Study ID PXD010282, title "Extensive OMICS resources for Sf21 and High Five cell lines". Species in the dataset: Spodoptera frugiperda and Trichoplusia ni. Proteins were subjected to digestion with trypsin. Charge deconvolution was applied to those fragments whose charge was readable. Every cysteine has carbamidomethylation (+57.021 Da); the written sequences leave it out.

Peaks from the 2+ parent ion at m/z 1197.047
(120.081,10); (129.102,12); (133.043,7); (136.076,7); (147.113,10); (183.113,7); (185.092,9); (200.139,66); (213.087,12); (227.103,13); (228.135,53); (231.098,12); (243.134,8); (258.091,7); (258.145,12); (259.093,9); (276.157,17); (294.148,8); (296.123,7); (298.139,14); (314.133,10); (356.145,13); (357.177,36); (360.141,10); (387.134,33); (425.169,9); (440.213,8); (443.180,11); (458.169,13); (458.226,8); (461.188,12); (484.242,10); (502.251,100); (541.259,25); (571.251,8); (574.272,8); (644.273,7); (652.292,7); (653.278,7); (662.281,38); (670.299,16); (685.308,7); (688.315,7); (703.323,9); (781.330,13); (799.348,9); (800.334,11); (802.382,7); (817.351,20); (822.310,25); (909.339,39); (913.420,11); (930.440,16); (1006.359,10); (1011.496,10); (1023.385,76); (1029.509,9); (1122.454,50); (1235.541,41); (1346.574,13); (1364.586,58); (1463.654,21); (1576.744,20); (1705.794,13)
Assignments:
mz,ion
147.113,y1 +K
276.157,y2 +E
502.251,y4 +PE
662.281,y5 +C
822.310,y6 +C
909.339,y7 +S
1023.385,y8 +N
1122.454,y9 +V
1235.541,y10 +L
1364.586,y11 +E
1463.654,y12 +V
1576.744,y13 +L
1705.794,y14 +E
228.135,b2 +NI
357.177,b3 +E
458.226,b4 +T
688.315,b6 +TE
817.351,b7 +E
930.440,b8 +L
1029.509,b9 +V
129.102,y1-H2O
258.145,y2-H2O
484.242,y4-H2O
644.273,y5-H2O
1006.359,y8-NH3
1346.574,y11-H2O
440.213,b4-H2O
541.259,b5-H2O
670.299,b6-H2O
799.348,b7-H2O
800.334,b7-NH3
913.420,b8-NH3
1011.496,b9-H2O
200.139,a2
213.087,internal ET-H2O
227.103,internal PE
231.098,internal ET
243.134,internal IE
258.091,internal CP
259.093,internal EE
356.145,internal PEE
360.141,internal TEE
387.134,internal CPE
461.188,internal ETTE
133.043,C(cam) immonium
Best match: NIETTEELVELVNSCCPEEK (99%)
PTMs: only the fixed ones
Calculated monoisotopic mass: 2392.0774 Da
Backbone bonds with an ion: 16 of 19
Protein: Probable methyltransferase-like protein 15 homolog (LOC118275852, A0A9R0DE43)
Position in protein: 294-313
Species: Spodoptera frugiperda
Precursor neutral mass: 2392.079 Da
Order not fixed by the main ion series: N1-I2, T5-E6, P17-E18